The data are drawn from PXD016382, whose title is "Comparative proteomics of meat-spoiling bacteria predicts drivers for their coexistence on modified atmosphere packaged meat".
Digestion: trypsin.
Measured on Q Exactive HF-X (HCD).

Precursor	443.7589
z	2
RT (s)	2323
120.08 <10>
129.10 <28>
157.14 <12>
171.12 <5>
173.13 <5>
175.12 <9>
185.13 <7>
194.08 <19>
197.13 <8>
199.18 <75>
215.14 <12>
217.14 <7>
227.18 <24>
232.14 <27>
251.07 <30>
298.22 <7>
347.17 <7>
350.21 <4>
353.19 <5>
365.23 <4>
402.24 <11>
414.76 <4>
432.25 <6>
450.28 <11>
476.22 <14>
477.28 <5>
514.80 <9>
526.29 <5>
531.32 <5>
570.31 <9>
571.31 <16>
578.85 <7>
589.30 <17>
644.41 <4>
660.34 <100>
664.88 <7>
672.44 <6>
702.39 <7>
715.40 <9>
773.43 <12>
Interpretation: LIAIEDGR
Match confidence: 99%
Mods: none | Formula: C38H67N11O13 | Monoisotopic mass: 885.4920 Da | Error: +12.7 ppm | Backbone bonds with an ion: 7 of 7 | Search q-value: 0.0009 | Precursor neutral mass: 885.503 Da | Order not shown by the fragments: none
Fragment ions:
175.12: y1
232.14: y2
347.17: y3
476.22: y4
589.30: y5
660.34: y6
773.43: y7
227.18: b2
298.22: b3
199.18: a2
157.14: internal-IA-28
185.13: internal-IA